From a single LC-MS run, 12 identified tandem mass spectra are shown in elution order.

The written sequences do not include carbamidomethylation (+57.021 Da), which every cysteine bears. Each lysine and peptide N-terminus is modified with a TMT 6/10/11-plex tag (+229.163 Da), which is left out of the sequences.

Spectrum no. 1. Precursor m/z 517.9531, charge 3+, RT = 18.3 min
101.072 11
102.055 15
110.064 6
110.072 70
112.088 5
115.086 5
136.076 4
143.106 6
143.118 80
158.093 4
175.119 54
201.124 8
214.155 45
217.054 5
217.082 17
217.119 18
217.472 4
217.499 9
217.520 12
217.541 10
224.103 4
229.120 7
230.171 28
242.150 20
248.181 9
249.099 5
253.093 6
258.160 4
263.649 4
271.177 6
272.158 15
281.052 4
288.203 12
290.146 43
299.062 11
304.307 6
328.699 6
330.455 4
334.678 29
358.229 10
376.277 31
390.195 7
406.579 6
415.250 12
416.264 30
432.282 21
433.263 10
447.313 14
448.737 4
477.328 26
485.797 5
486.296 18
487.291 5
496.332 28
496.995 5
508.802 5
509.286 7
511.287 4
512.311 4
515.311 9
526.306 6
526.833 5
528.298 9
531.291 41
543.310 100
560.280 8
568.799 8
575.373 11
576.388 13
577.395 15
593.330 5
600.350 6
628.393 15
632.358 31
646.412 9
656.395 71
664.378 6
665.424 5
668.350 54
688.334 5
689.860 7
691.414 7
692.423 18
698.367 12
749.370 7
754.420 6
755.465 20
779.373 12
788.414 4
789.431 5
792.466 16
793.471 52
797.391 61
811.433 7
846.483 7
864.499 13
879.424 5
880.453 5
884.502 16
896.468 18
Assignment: QGQLVEHDQLR
Match confidence: 0.99
Peak assignments: y1 (175.119), y2 (288.203), y3 (416.264), y4 (531.291), y5 (668.350), y5++ (334.678), y6 (797.391), y7 (896.468), y7++ (448.737), b1 (358.229), b2 (415.250), b3 (543.310), b4 (656.395), b5 (755.465), b6 (884.502), b7++ (511.287), b8++ (568.799), y1-NH3 (158.093), y2-NH3 (271.177), y6-H2O (779.373), y6-H2O++ (390.195), y7-NH3 (879.424), b8-NH3++ (560.280), a3 (515.311), int VE-CO (201.124), int QL-CO (214.155), int VE (229.120), int QL (242.150), int HD (253.093), imm Q (101.072), imm E (102.055), imm H (110.072), imm R-NH3 (112.088), tag ion (230.171)

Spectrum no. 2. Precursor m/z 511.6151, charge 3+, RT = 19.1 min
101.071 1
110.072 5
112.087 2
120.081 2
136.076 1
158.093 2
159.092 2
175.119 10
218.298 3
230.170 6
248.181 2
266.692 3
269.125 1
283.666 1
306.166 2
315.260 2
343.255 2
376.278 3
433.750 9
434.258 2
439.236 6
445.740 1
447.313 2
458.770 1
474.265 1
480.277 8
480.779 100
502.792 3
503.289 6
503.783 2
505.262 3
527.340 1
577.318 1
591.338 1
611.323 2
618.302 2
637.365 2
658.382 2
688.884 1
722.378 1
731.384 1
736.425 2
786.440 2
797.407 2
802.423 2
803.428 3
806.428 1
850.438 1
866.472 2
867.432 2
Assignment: HAAGAVWHEVAR
Match confidence: 0.90
Peak assignments: y1 (175.119), y4 (474.265), y5 (611.323), y5++ (306.166), y6 (797.407), b4++ (283.666), b5 (637.365), b6 (736.425), y1-NH3 (158.093), imm H (110.072), imm R-NH3 (112.087), imm W (159.092), tag ion (230.170)

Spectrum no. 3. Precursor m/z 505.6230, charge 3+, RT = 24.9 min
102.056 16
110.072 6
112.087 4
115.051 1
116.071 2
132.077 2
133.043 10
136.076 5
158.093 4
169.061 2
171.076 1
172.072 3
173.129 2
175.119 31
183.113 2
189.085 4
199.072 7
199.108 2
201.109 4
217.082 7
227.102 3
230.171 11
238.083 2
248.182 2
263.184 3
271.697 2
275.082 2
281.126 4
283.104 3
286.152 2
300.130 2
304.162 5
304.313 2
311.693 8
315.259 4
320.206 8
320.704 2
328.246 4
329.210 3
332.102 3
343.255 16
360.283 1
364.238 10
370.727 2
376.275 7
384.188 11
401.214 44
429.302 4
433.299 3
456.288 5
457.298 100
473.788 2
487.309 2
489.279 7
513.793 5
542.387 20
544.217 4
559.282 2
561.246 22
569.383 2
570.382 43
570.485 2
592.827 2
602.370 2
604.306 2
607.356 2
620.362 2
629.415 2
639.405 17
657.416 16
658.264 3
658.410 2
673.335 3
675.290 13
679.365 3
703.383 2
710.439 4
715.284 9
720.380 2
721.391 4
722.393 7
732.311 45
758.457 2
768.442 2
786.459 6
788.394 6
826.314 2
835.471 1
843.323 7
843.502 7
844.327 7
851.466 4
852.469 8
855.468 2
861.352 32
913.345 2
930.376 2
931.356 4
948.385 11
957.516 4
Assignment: LLRDPSDASVGR
Match confidence: 0.99
Peak assignments: y1 (175.119), y5 (489.279), y6 (604.306), y8 (788.394), b1 (343.255), b4++ (364.238), b7++ (513.793), b9++ (592.827), y1-NH3 (158.093), y4-NH3 (401.214), y4-NH3++ (201.109), b4-NH3 (710.439), a1 (315.259), imm R-NH3 (112.087), tag ion (230.171)
Likely co-fragmented peptide: INISEGNCPER (3+, m/z 506.59): y2 (304.162), b2 (457.298), y4 (561.246), b3 (570.382), b4 (657.416), y5 (675.290), y6 (732.311), b5 (786.459), y7 (861.352), y8 (948.385), b7 (957.516)

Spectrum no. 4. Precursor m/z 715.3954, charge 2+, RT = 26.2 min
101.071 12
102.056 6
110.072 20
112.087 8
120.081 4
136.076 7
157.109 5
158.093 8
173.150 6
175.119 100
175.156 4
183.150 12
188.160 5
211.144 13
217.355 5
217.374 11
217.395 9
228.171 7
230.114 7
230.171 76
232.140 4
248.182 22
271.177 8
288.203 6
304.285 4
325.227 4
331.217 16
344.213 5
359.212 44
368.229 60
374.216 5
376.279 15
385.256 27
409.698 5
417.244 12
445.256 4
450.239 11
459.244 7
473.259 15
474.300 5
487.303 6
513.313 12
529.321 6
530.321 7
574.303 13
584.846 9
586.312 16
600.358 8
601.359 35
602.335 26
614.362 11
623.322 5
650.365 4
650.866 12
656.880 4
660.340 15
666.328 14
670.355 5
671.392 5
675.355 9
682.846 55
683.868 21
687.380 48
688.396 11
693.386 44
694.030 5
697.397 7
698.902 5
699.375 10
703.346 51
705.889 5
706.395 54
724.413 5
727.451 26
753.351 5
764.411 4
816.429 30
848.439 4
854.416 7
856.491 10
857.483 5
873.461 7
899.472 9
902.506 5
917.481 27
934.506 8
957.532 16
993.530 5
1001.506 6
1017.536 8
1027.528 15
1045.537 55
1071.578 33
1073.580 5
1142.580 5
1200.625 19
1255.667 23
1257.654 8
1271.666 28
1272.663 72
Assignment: ENTELTQPLR
Match confidence: 0.99
Peak assignments: y1 (175.119), y2 (288.203), y3 (385.256), y4 (513.313), y5 (614.362), y6 (727.451), y7 (856.491), y8 (957.532), y9 (1071.578), b1 (359.212), b2 (473.259), b3 (574.303), b4 (703.346), b5 (816.429), b6 (917.481), b7 (1045.537), b8 (1142.580), b9 (1255.667), y1-H2O (157.109), y1-NH3 (158.093), y2-NH3 (271.177), y3-NH3 (368.229), b6-H2O (899.472), b7-H2O (1027.528), a1 (331.217), a2 (445.256), a4 (675.355), a7 (1017.536), p-H2O++ (706.395), int PL-CO (183.150), int PL (211.144), int TQ (230.114), imm Q (101.071), imm E (102.056), imm R-NH3 (112.087), tag ion (230.171)

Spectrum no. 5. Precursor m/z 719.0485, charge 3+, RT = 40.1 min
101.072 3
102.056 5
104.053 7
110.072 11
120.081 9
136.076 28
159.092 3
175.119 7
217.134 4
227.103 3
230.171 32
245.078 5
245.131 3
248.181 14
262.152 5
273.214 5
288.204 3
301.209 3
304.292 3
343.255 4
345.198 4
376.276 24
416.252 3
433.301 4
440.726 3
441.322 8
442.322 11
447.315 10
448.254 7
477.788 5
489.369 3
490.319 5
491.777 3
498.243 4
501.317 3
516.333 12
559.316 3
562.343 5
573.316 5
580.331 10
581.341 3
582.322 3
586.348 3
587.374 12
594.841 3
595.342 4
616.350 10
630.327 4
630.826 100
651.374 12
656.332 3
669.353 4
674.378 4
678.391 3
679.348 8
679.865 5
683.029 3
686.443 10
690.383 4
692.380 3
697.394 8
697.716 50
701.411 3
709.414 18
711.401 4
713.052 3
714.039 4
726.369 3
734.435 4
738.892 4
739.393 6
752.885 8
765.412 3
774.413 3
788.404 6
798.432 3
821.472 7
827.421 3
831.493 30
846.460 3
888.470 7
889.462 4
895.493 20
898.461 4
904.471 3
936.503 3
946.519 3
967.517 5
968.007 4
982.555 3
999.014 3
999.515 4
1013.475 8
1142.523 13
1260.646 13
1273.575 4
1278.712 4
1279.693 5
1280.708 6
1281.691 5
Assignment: DRPPSSIYDPFAGM[+15.9949]K
Match confidence: 0.99
Peak assignments: y1 (376.276), y3 (580.331), y4 (651.374), y5 (798.432), y6 (895.493), y6++ (448.254), b1 (345.198), b7 (982.555), b7++ (491.777), b8++ (573.316), b9 (1260.646), b9++ (630.826), b10++ (679.348), b11++ (752.885), b12++ (788.404), y3-CH4SO (516.333), y4-CH4SO (587.374), y6-CH4SO (831.493), y6-CH4SO++ (416.252), y7-CH4SO (946.519), b5-NH3 (765.412), p-CH4SO+++ (697.716), p-H2O+++ (713.052), imm M (104.053), imm F (120.081), imm Y (136.076), tag ion (230.171)

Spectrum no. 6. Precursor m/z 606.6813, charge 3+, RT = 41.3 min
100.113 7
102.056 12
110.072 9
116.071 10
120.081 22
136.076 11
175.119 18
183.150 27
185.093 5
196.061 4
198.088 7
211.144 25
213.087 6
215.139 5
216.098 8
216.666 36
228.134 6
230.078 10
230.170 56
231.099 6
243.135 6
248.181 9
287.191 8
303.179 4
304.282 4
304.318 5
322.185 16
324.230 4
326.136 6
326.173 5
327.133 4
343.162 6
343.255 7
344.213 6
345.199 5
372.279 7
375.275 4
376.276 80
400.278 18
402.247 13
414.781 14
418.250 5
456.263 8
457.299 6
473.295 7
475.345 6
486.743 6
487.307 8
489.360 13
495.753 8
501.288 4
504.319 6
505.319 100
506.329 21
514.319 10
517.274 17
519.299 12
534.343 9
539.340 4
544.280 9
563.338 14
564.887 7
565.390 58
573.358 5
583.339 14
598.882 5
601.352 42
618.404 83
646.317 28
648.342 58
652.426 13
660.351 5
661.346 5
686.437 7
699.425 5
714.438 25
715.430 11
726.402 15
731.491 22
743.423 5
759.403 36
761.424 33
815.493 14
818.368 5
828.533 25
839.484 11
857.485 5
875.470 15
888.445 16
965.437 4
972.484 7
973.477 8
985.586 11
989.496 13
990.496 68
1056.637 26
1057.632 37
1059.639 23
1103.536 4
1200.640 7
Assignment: STTELNDPLIEK
Match confidence: 0.99
Peak assignments: y1 (376.276), y2 (505.319), y3 (618.404), y4 (731.491), b2 (418.250), b3 (519.299), b4 (648.342), b5 (761.424), b6 (875.470), b7 (990.496), b9 (1200.640), y2-H2O (487.307), b3-H2O (501.288), b7-H2O (972.484), b7-NH3 (973.477), int PLI (324.230), int DPL (326.173), int NDP (327.133), int LND (343.162), imm E (102.056), tag ion (230.170)

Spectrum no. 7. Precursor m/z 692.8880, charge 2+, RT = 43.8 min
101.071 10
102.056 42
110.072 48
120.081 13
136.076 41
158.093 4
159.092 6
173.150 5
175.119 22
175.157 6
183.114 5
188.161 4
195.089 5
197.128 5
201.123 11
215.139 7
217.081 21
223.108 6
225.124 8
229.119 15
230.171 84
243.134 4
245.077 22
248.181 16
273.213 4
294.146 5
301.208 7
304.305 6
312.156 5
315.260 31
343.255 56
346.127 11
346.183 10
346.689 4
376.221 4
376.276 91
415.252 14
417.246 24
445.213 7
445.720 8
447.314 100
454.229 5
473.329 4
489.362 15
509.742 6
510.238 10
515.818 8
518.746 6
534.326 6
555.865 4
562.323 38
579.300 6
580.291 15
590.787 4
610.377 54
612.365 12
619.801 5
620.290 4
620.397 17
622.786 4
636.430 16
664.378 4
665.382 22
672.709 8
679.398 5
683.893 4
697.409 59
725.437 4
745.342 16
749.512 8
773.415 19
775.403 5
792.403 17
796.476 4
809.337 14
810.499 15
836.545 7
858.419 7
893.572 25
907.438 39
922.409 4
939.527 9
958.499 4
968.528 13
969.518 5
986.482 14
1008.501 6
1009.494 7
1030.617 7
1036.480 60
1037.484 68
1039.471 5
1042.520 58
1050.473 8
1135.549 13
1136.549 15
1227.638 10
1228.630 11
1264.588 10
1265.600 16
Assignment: LPGDLAGDLER
Match confidence: 0.99
Peak assignments: y1 (175.119), y3 (417.246), y7 (773.415), y10 (1042.520), b1 (343.255), b5 (725.437), b6 (796.476), b8 (968.528), y1-NH3 (158.093), a1 (315.260), imm E (102.056), tag ion (230.171)

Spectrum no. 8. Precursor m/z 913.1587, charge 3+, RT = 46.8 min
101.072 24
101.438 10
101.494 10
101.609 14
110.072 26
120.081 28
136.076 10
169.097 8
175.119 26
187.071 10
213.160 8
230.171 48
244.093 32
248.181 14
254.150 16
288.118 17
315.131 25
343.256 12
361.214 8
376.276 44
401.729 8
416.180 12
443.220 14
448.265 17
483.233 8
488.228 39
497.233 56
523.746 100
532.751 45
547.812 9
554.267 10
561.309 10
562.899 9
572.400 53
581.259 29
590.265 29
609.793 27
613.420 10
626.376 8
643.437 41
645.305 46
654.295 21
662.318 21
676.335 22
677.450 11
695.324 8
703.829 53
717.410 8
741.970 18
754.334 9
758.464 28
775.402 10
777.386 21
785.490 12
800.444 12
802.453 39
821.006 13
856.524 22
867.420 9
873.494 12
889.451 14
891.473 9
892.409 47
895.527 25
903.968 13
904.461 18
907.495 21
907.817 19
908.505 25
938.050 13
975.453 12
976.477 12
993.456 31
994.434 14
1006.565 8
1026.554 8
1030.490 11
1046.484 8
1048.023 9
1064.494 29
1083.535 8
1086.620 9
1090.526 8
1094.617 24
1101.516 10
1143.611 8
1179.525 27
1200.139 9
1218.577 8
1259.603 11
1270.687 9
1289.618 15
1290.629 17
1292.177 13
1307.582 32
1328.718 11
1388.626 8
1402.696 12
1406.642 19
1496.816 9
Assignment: MWDLNSNQAIQIAQHDAPVK
Match confidence: 0.99
Peak assignments: y1 (376.276), y3 (572.400), y4 (643.437), y5 (758.464), y6 (895.527), y6++ (448.265), y8 (1094.617), y8++ (547.812), b1 (361.214), b3 (662.318), b4 (775.402), b5 (889.451), b6 (976.477), b7 (1090.526), b8 (1218.577), b9 (1289.618), b10 (1402.696), b16++ (1048.023), b17++ (1083.535), y7-NH3 (1006.565), imm Q (101.072), imm H (110.072), tag ion (230.171), b9 iso1 (1290.629)

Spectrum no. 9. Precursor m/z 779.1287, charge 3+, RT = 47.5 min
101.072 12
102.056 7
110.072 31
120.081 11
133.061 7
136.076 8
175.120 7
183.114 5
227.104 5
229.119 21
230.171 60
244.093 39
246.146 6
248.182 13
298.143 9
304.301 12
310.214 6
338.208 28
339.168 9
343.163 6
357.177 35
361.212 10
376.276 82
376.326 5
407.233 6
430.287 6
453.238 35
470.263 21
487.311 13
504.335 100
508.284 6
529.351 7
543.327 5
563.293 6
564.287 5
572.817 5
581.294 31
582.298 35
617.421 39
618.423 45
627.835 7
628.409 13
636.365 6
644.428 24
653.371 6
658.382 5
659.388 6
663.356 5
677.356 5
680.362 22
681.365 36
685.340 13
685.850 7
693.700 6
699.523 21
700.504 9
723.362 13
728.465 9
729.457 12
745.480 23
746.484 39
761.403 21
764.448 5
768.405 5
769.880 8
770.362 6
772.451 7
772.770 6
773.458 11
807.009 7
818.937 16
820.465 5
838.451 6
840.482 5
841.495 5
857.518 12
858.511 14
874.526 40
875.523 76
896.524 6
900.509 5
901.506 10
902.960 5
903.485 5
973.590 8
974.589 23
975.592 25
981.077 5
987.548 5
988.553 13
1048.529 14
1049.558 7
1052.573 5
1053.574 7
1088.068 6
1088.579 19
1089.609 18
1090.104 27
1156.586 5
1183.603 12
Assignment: MFTNPLDSSGKPLLK
Match confidence: 0.90
Peak assignments: y1 (376.276), y8++ (644.428), y11++ (807.009), b1 (361.212), b2 (508.284), b4 (723.362), b7 (1048.529), b11++ (818.937), p-NH3+++ (773.458), imm F (120.081), tag ion (230.171)

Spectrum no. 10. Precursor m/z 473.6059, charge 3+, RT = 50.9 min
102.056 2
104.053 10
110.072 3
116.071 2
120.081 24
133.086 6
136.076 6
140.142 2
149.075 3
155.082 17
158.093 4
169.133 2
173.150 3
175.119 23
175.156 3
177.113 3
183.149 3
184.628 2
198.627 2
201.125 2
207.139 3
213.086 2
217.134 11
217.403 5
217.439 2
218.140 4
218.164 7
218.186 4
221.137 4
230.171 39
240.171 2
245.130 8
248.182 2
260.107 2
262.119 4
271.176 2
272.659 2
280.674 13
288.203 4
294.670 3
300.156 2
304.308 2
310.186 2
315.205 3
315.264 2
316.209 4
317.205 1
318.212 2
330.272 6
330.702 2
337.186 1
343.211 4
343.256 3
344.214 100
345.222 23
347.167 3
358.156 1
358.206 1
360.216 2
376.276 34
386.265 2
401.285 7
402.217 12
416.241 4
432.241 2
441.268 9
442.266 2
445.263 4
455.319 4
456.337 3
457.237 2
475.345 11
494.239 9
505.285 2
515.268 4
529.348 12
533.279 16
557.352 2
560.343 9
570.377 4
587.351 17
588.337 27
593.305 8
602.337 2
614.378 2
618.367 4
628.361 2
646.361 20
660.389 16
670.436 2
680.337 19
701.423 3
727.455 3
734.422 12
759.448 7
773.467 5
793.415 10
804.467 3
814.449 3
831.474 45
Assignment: NPFPFLEGLR
Match confidence: 0.99
Peak assignments: y1 (175.119), y2 (288.203), y3 (345.222), y5 (587.351), y6 (734.422), y7 (831.474), y7++ (416.241), b1 (344.214), b2 (441.268), b3 (588.337), y1-NH3 (158.093), y2-NH3 (271.176), y4-NH3 (457.237), b5-H2O (814.449), a3 (560.343), int LEG (300.156), int FPFL (505.285), int PFPFL (602.337), imm E (102.056), imm F (120.081), tag ion (230.171)

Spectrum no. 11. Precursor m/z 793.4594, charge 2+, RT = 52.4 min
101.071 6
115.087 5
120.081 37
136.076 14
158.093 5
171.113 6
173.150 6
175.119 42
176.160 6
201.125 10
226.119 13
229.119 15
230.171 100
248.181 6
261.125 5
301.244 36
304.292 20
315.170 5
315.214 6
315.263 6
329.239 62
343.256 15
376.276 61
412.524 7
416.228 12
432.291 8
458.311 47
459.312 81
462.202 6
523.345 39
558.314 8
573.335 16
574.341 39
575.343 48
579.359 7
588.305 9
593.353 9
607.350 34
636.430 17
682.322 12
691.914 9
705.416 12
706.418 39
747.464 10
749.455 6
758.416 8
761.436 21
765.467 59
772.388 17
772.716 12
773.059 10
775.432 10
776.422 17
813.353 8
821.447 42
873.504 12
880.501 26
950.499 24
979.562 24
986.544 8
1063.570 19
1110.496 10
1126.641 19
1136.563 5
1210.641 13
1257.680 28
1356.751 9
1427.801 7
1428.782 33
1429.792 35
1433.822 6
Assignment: VMFVDEIFK
Match confidence: 0.99
Peak assignments: y1 (376.276), y2 (523.345), y3 (636.430), y4 (765.467), y5 (880.501), y6 (979.562), y7 (1126.641), y8 (1257.680), b1 (329.239), b3 (607.350), b4 (706.418), b5 (821.447), b6 (950.499), b7 (1063.570), b8 (1210.641), y4-H2O (747.464), a1 (301.244), a2 (432.291), a3 (579.359), imm F (120.081), tag ion (230.171)

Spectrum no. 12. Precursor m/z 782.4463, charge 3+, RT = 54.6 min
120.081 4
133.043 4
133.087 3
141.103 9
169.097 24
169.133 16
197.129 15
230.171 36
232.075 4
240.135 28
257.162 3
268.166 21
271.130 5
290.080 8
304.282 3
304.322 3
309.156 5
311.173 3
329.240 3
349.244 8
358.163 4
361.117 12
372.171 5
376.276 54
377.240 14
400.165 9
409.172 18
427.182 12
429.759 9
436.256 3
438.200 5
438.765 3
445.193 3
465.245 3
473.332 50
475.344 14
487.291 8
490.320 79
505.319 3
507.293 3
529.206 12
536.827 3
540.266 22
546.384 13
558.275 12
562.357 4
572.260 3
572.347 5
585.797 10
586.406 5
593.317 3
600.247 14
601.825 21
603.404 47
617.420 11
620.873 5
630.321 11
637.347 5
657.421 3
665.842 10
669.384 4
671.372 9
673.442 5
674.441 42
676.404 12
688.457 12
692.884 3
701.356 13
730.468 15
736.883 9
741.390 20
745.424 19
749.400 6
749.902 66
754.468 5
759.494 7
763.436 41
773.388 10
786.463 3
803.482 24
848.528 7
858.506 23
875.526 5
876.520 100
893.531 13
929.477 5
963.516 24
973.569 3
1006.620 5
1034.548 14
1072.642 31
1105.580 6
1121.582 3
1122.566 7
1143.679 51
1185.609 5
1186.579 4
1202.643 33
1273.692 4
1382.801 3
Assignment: FLWSLPVAPAACEALNK
Match confidence: 0.99
Peak assignments: y1 (376.276), y3 (603.404), y4 (674.441), y5 (803.482), y6 (963.516), y7 (1034.548), y8 (1105.580), y9 (1202.643), y9++ (601.825), y10++ (637.347), b1 (377.240), b2 (490.320), b3 (676.404), b4 (763.436), b5 (876.520), b6 (973.569), b7 (1072.642), b8 (1143.679), b11 (1382.801), y4-NH3 (657.421), y5-NH3 (786.463), y9-NH3 (1185.609), y9-NH3++ (593.317), b4-H2O (745.424), b5-H2O (858.506), a1 (349.244), a5 (848.528), int AP-CO (141.103), int AP (169.097), int PV-CO (169.133), int PV (197.129), int AC (232.075), int APA (240.135), int PVA (268.166), int CE (290.080), int APAA (311.173), int ACE (361.117), int PAAC (400.165), int PVAPA (436.256), int PVAPAA (507.293), int PAACE (529.206), int PAACEA (600.247), imm F (120.081), imm C(cam) (133.043), tag ion (230.171)

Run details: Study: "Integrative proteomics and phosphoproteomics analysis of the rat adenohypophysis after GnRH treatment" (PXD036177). The sample analysed here came from Rattus norvegicus. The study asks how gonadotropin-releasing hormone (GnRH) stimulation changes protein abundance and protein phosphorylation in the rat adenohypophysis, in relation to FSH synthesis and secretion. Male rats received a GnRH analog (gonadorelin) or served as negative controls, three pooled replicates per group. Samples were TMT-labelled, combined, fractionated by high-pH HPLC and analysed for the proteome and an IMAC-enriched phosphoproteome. The sample: material: adenohypophysis; multiplexed conditions: negative control and GnRH (gonadorelin) treated. Proteolysis was carried out with trypsin. Run on Q Exactive HF, fragmented with HCD.